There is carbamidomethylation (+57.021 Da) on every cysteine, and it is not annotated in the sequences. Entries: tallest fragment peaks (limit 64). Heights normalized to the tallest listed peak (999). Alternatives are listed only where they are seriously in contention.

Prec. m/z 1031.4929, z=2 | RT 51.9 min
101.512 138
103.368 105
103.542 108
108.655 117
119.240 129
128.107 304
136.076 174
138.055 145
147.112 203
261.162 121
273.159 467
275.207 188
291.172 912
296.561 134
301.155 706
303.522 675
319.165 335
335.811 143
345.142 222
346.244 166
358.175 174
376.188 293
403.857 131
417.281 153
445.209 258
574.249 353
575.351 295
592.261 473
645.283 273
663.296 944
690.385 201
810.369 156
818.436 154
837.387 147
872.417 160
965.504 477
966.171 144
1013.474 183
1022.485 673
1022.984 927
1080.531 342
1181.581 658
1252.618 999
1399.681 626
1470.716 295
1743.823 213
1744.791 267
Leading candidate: (ac)-LYGSEAFATDFQDSAAAKK [0.85]
Modifications: acetylation on the N-terminus
Theoretical neutral mass: 2060.9691 Da
Mass error: +1.0 ppm
Cleavages seen: 15 of 18
Species: Homo sapiens
Neutral mass: 2060.971 Da
Matched peaks: 128.107 = a1; 136.076 = immonium Y; 147.112 = y1; 275.207 = y2; 291.172 = a2; 301.155 = b2-H2O; 319.165 = b2; 345.142 = internal-GSEA; 346.244 = y3; 358.175 = b3-H2O; 376.188 = b3; 417.281 = y4; 445.209 = b4-H2O; 574.249 = b5-H2O; 575.351 = y6; 592.261 = b5; 645.283 = b6-H2O; 663.296 = b6; 690.385 = y7; 810.369 = b7; 818.436 = y8; 872.417 = y17²⁺; 965.504 = y9; 1022.485 = precursor-H2O²⁺; 1022.984 = precursor-NH3²⁺; 1080.531 = y10; 1181.581 = y11; 1252.618 = y12; 1399.681 = y13; 1470.716 = y14; 1743.823 = y17

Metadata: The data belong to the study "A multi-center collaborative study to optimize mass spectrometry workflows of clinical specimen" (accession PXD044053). Origin (species): Homo sapiens. The protease here was trypsin. Spectra were acquired by HCD fragmentation.